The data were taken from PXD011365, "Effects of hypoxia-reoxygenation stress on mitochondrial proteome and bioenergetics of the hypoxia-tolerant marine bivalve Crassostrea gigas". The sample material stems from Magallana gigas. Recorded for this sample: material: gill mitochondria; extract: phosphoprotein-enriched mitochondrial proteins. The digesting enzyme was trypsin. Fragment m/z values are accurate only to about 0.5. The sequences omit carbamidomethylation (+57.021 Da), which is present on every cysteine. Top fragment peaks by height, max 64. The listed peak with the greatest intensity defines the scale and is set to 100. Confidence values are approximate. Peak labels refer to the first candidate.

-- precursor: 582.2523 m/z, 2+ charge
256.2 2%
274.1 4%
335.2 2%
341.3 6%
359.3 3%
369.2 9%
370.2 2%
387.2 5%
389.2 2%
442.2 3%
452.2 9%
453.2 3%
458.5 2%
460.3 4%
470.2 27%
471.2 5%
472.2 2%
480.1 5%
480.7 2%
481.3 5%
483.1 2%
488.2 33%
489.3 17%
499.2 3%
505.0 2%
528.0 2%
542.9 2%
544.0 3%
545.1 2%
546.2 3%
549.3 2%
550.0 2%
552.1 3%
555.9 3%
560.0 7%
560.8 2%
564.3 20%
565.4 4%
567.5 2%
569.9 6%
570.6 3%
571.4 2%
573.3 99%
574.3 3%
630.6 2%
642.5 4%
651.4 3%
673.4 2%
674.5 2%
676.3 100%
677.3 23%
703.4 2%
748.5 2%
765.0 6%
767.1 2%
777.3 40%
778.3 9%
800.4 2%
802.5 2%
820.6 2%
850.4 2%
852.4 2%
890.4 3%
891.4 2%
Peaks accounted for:
m/z 335.2: y2
m/z 676.3: y5
m/z 777.3: y6
m/z 890.4: y7
m/z 274.1: b3
m/z 387.2: b4
m/z 488.2: b5
m/z 369.2: b4-H2O
m/z 470.2: b5-H2O
m/z 460.3: a5
m/z 573.3: p-H2O++
m/z 370.2: b4-H2O M+1
m/z 471.2: b5-H2O M+1
m/z 677.3: y5 M+1
m/z 778.3: y6 M+1
Hits:
- ADSLTPDECR [99%]
Modified residues: only the fixed ones; Monoisotopic mass: 1162.4925 Da; Error: -2.1 ppm; Measured neutral mass: 1162.490 Da; Residues whose order the peaks leave open: A1-S3, P6-E8, C9-R10